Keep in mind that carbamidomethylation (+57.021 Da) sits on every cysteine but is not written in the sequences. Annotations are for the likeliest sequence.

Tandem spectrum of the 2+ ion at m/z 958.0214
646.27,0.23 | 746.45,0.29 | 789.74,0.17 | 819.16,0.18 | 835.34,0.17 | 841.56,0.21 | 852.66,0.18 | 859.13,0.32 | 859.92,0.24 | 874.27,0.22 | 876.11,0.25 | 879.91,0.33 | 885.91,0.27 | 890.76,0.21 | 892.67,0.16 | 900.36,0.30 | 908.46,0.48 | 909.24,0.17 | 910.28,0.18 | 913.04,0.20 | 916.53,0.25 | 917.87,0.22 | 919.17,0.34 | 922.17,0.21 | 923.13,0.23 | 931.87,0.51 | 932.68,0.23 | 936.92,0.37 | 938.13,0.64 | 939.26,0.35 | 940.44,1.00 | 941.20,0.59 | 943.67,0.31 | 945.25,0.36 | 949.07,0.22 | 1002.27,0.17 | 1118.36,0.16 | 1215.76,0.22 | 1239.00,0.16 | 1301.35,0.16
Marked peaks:
  746.45 y7
  841.56 y8-H2O
  943.67 b9
  949.07 precursor-H2O++
  1215.76 y11
Best match: AEIVSSIDQLLGTAEIQK
Est. probability: 0.90
Not ruled out: none close
Mods: none; Monoisotopic mass: 1914.0310 Da; Precursor error: -1.4 ppm; Intensity explained: 11%; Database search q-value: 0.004; Precursor neutral mass: 1914.028 Da

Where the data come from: Protease for the digest: trypsin. The method of fragmentation was CID. Fragments were measured at unit resolution, so match them within 0.5 m/z.